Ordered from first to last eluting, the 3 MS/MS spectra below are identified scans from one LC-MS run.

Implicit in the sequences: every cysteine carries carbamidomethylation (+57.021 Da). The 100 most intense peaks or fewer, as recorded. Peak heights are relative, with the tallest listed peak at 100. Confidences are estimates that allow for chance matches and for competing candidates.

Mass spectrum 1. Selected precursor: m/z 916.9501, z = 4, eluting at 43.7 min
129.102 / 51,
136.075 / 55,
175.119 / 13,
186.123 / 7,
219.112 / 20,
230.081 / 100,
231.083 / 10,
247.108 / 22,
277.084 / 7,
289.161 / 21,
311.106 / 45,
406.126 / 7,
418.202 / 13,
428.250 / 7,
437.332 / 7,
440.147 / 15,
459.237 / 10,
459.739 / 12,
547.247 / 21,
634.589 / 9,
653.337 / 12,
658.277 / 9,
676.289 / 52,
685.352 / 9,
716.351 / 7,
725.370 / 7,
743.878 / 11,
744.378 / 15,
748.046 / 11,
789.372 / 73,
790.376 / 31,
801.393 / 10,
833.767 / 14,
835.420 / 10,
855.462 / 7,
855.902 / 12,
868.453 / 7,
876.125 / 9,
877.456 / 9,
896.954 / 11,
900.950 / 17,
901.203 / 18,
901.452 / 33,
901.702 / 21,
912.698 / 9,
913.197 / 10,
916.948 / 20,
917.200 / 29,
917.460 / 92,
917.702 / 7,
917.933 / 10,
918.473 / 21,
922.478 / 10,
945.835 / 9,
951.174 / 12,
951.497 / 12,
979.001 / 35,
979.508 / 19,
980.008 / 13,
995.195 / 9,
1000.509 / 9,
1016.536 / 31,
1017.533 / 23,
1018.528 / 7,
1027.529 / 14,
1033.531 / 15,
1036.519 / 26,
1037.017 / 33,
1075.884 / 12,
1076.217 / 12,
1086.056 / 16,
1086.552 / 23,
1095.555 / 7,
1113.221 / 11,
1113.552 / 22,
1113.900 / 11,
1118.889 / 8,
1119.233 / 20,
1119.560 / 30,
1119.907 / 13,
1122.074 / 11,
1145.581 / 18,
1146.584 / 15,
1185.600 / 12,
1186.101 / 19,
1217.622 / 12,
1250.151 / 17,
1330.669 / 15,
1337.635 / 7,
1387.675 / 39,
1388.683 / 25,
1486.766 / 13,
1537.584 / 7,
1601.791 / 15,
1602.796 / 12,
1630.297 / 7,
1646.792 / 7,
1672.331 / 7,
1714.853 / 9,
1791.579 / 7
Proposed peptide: YM(ox)EENDQLKKGAAVDGGKLDVGNAEVKLEEENR - 99%
Annotation: 789.372 y6 | 136.075 Y immonium | 676.289 y5 | 311.106 b2 | 1387.675 y12 | 979.001 y18²⁺ | 901.452 parent-CH4SO⁴⁺ 13C2 | 1037.017 y19²⁺ 13C | 1016.536 y8 | 790.376 y6 13C | 1119.560 y31³⁺ 13C2 | 917.200 parent⁴⁺ 13C | 1036.519 y19²⁺ | 1388.683 y12 13C | 1017.533 y8 13C | 1086.552 y20²⁺ 13C | 247.108 b2-CH4SO | 289.161 y2 | 901.702 parent-CH4SO⁴⁺ 13C3 | 547.247 y4 | 1119.233 y31³⁺ 13C | 916.948 parent⁴⁺ | 1186.101 y23²⁺ 13C | 979.508 y18²⁺ 13C | 901.203 parent-CH4SO⁴⁺ 13C | 1145.581 y9 | 900.950 parent-CH4SO⁴⁺ | 1086.056 y20²⁺ | 744.378 y13²⁺ 13C | 440.147 b3 | 1330.669 y11 | 1146.584 y9 13C | 1601.791 y14 | 418.202 y3 | 980.008 y18²⁺ 13C2 | 1486.766 y13 | 175.119 y1 | 1602.796 y14 13C | 1076.217 y30³⁺ 13C | 1185.600 y23²⁺ | 1075.884 y30³⁺ | 743.878 y13²⁺ | 748.046 y21³⁺ | 801.393 y14²⁺ | 459.237 y7²⁺ | 1714.853 y15 | 658.277 y5-H2O | 876.125 y25³⁺ | 912.698 parent-NH3⁴⁺ | 1118.889 y31³⁺ | 1018.528 y8 13C2 | 186.123 internal KG | 428.250 internal AEVK | 406.126 internal M(ox)EE | 277.084 internal M(ox)E

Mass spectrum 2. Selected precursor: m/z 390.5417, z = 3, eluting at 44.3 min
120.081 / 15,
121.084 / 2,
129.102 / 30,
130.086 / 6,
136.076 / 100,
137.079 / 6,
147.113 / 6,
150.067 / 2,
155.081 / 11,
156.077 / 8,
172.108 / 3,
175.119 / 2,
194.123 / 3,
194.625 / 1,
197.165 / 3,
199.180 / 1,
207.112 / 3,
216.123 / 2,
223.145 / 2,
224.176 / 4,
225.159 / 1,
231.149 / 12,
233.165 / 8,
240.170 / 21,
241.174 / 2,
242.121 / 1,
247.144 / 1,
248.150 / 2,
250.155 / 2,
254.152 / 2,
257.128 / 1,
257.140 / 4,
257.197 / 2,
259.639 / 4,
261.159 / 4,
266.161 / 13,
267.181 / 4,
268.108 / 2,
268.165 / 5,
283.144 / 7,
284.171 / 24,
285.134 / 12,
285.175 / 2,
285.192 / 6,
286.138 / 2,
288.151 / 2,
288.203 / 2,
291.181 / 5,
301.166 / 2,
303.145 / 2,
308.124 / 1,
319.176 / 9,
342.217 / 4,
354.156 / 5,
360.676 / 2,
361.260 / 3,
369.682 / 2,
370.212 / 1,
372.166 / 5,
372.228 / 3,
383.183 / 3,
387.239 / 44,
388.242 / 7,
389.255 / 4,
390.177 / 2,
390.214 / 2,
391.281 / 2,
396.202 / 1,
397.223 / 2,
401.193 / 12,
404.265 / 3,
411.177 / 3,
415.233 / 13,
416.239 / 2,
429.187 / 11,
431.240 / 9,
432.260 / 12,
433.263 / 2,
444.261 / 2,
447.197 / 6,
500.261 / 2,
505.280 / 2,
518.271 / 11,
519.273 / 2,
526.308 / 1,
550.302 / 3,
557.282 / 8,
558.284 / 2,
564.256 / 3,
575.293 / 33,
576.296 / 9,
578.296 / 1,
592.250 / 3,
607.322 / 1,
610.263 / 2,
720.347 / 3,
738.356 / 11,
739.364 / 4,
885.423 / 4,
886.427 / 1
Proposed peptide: (carb)-KIFYGSFHK - 99%
Annotation: 136.076 Y immonium | 575.293 y5 | 129.102 y1-H2O | 284.171 y2 | 120.081 F immonium | 266.161 y2-H2O | 415.233 b3-NH3 | 285.134 internal FH | 432.260 b3 | 738.356 y6 | 429.187 internal GSFH | 518.271 y4 | 576.296 y5 13C | 431.240 y3 | 233.165 internal IF-CO | 557.282 y5-H2O | 285.192 b2 | 130.086 y1-NH3 | 147.113 y1 | 137.079 Y immonium 13C | 268.165 b2-NH3 | 372.166 internal SFH | 354.156 internal SFH-H2O | 267.181 b2-H2O | 885.423 y7 | 257.140 internal FH-CO | 259.639 y4²⁺ | 739.364 y6 13C | 261.159 internal IF | 404.265 a3 | 172.108 b1 | 720.347 y6-H2O | 433.263 b3 13C | 519.273 y4 13C | 257.197 a2 | 288.151 y5²⁺ | 416.239 b3-NH3 13C | 558.284 y5-H2O 13C | 369.682 y6²⁺ | 121.084 F immonium 13C | 216.123 y3²⁺ | 285.175 y2 13C | 360.676 y6-H2O²⁺ | 500.261 y4-H2O | 286.138 internal FH 13C | 308.124 internal YGS | 886.427 y7 13C | 578.296 b4-NH3

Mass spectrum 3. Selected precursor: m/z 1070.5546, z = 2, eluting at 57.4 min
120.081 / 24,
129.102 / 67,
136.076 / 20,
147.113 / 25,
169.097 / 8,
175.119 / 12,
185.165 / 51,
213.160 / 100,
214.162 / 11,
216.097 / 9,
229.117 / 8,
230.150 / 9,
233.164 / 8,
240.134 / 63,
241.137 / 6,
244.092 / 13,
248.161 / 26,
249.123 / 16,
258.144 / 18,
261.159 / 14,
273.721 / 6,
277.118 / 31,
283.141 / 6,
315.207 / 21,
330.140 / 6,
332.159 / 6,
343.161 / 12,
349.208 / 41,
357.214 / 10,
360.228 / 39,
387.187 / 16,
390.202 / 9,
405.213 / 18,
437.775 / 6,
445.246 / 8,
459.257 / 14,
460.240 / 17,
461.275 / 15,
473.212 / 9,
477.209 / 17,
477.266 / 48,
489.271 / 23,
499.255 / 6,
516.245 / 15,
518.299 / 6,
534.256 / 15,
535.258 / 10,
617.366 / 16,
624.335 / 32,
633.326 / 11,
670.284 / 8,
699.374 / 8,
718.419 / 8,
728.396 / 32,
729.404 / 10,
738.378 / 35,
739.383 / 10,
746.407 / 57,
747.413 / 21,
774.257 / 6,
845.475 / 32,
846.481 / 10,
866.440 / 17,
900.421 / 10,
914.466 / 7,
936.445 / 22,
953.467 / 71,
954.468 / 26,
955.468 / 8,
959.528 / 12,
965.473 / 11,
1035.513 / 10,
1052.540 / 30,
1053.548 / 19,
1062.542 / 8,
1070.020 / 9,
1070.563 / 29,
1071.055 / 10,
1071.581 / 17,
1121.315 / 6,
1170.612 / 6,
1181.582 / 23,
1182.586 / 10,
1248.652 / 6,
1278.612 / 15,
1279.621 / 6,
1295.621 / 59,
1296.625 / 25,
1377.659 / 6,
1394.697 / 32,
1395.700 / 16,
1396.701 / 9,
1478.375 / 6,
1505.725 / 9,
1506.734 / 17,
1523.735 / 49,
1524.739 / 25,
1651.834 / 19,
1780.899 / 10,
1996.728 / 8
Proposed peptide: VLFEKEVNEVSQNFQTTK - 99%
Annotation: 213.160 b2 | 953.467 y8 | 129.102 y1-H2O | 240.134 internal EK-H2O | 1295.621 y11 | 746.407 b6 | 185.165 a2 | 1523.735 y13 | 477.266 y4 | 349.208 y3 | 360.228 b3 | 738.378 y6 | 845.475 b7 | 728.396 b6-H2O | 624.335 y5 | 1394.697 y12 | 277.118 internal FE | 1052.540 y9 | 248.161 y2 | 954.468 y8 13C | 147.113 y1 | 1524.739 y13 13C | 1296.625 y11 13C | 120.081 F immonium | 489.271 b4 | 1181.582 y10 | 936.445 y8-NH3 | 747.413 b6 13C | 1053.548 y9 13C | 1651.834 y14 | 258.144 internal EK | 405.213 internal FEK | 866.440 y7 | 477.209 internal SQNF | 460.240 y4-NH3 | 387.187 internal EKE | 617.366 b5 | 249.123 internal FE-CO | 1395.700 y12 13C | 461.275 a4 | 534.256 internal FEKE | 261.159 internal LF | 459.257 y4-H2O | 244.092 internal NE | 343.161 internal EVN | 959.528 b8 | 214.162 b2 13C | 1035.513 y9-NH3 | 739.383 y6 13C | 535.258 internal FEKE 13C | 357.214 internal KEV | 729.404 b6-H2O 13C | 1182.586 y10 13C | 846.481 b7 13C | 1396.701 y12 13C2 | 216.097 internal SQ | 230.150 y2-H2O | 1505.725 y13-H2O | 390.202 internal LFE | 718.419 a6 | 233.164 internal LF-CO | 955.468 y8 13C2 | 229.117 internal EV | 518.299 internal LFEK | 1170.612 b10-NH3 | 1377.659 y12-NH3 | 241.137 internal EK-H2O 13C | 330.140 internal SQN

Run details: The analysed material came from Homo sapiens. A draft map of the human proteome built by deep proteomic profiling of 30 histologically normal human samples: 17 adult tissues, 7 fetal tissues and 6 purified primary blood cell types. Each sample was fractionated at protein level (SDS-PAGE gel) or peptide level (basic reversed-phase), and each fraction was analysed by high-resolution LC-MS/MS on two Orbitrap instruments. Proteins were digested with trypsin. For these spectra the fragmentation method was HCD.